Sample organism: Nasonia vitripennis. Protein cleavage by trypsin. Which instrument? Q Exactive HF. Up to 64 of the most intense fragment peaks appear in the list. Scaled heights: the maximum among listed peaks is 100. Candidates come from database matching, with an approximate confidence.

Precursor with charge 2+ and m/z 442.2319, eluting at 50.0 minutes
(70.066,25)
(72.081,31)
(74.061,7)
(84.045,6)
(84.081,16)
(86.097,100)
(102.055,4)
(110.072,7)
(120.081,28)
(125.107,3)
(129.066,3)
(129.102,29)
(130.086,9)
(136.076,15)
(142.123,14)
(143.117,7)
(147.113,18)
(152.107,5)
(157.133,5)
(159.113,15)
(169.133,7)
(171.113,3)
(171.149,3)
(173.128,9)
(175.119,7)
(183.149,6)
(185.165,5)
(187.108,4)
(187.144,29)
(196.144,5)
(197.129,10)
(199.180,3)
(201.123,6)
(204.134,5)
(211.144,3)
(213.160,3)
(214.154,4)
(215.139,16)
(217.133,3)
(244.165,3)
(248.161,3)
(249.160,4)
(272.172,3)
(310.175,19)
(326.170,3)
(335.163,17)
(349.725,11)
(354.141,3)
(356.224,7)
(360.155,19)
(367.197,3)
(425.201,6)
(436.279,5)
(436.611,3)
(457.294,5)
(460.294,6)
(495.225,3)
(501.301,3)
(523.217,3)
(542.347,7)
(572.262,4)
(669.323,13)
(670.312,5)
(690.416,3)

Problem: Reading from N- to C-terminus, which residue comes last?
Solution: The residue is lysine (K).

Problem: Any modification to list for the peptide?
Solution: No, there is none to report.

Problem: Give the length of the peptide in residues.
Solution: The peptide is 7 residues long.

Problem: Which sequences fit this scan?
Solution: {"LTPFDYK": 0.99}

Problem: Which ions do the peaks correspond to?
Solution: 86.097 = imm(L/I), 129.102 = y1-H2O, 187.144 = a2, 120.081 = imm(F), 70.066 = imm(P), 310.175 = y2, 360.155 = PFD internal, 147.113 = y1, 335.163 = y5(2+), 215.139 = b2, 84.081 = imm(K-NH3), 136.076 = imm(Y), 669.323 = y5, 197.129 = b2-H2O, 130.086 = y1-NH3, 74.061 = imm(T), 425.201 = y3, 523.217 = PFDY internal

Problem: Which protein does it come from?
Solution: Uncharacterized protein (A0A7M7GDK8), residues 562 to 568.